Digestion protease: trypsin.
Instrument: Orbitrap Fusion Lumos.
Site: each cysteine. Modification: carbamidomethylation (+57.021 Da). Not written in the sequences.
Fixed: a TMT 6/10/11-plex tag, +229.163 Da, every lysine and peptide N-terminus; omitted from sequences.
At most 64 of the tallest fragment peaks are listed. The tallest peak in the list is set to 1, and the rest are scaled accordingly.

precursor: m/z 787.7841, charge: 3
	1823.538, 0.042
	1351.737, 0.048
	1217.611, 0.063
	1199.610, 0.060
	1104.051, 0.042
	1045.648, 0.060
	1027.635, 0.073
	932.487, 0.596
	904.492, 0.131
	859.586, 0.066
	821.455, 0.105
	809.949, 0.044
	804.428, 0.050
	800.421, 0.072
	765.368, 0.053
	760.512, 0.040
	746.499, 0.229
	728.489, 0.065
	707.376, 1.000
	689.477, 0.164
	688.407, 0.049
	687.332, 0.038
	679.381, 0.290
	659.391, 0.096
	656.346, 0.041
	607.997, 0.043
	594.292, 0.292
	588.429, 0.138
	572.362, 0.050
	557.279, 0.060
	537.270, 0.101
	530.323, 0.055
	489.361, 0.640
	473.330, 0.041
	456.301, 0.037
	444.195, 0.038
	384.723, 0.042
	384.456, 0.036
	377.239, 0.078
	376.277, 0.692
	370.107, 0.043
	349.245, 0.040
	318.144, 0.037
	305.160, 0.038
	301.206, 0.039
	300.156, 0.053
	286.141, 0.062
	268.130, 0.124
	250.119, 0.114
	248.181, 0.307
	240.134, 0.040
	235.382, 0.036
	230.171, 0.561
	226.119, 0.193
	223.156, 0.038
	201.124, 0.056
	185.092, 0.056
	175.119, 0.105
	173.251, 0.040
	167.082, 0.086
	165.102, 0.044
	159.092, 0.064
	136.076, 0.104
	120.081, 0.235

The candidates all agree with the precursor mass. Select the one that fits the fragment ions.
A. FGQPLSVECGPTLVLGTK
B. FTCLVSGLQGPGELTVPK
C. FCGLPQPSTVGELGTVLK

Option C, FCGLPQPSTVGELGTVLK. Matched fragment ions of the b and y series: 4 for A, 3 for B and 14 for C.

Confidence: 99%
Assigned peaks:
- y1, 376.277
- y2, 489.361
- y3, 588.429
- y4, 689.477
- y5, 746.499
- y6, 859.586
- y8, 1045.648
- b1, 377.239
- b2, 537.270
- b3, 594.292
- b4, 707.376
- b5, 804.428
- b6, 932.487
- b9, 1217.611
- y5-H2O, 728.489
- y8-H2O, 1027.635
- b9-H2O, 1199.610
- a1, 349.245
- a4, 679.381
- a6, 904.492
- int(PS-H2O), 167.082
- int(PS), 185.092
- int(TV), 201.124
- int(PQ), 226.119
- int(PST-H2O), 268.130
- int(PST), 286.141
- int(GEL), 300.156
- immonium F, 120.081
- intact tag, 230.171